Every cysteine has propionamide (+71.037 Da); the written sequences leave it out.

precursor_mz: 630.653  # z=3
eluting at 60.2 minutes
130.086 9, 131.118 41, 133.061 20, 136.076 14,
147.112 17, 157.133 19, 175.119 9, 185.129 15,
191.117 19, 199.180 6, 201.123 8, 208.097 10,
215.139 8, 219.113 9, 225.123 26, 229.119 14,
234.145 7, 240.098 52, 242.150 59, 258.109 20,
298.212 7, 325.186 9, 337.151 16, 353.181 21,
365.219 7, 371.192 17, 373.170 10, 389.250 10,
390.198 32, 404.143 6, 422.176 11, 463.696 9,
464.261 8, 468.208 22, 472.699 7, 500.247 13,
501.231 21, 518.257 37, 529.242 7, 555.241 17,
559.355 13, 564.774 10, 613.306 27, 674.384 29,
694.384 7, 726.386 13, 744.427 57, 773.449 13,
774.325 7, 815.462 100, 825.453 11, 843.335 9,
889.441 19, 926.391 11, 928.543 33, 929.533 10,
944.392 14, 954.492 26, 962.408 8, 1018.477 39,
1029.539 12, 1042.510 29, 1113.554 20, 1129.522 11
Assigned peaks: 147.112 (y1); 390.198 (y3); 518.257 (y4); 744.427 (y6); 815.462 (y7); 928.543 (y8); 258.109 (b2); 371.192 (b3); 774.325 (b7); 962.408 (b9); 130.086 (y1-NH3); 373.170 (y3-NH3); 500.247 (y4-H2O); 501.231 (y4-NH3); 240.098 (b2-H2O); 353.181 (b3-H2O); 468.208 (b4-H2O); 555.241 (b5-H2O); 843.335 (b8-H2O); 944.392 (b9-H2O); 157.133 (internal IA-CO); 185.129 (internal IA); 201.123 (internal LD-CO); 215.139 (internal TI); 229.119 (internal LD); 242.150 (internal QL); 298.212 (internal IAI); 404.143 (internal DSSN)
Candidate: EQLDSSNSTIAILQNEK, probability 99%
Bond coverage: 9 of 16; Taxon: Bos taurus; Observed mass: 1888.937 Da

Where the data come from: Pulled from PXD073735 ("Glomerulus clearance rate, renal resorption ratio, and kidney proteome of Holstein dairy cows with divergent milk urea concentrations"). The material is from Bos taurus. Conditions of this sample: strain: German Holstein; material: kidney cortex and medulla; medium: total mixed ration, 15% crude protein. Protease for the digest: trypsin. Recorded on Q Exactive HF.